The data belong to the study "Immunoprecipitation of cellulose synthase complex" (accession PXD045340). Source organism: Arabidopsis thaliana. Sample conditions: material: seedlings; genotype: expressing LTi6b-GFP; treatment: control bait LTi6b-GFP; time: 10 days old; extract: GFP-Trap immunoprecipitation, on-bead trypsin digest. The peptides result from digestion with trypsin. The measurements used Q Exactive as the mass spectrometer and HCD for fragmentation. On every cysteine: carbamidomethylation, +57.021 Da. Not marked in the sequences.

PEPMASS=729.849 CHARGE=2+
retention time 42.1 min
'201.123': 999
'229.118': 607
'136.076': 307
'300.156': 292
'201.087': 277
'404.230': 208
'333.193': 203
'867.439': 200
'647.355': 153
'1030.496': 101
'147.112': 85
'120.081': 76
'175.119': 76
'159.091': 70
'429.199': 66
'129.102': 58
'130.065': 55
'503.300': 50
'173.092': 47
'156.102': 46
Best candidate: DIAEYGYGSVAWK (0.99)
Mods: none; Formula: C68H95N15O21; Matched intensity: 94%; Cleavages seen: 9 of 12; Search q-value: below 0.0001; Residues whose order the peaks leave open: D1-I2, G6-Y7, G8-S9
Peak annotations: {"a2": 201.123, "b2": 229.118, "imm. Y": 136.076, "b3": 300.156, "internal AE": 201.087, "y3": 404.230, "y2": 333.193, "y8": 867.439, "y6": 647.355, "y9": 1030.496, "y1": 147.112, "imm. W": 159.091, "b4": 429.199, "y1-H2O": 129.102, "y4": 503.300, "internal AE-CO": 173.092}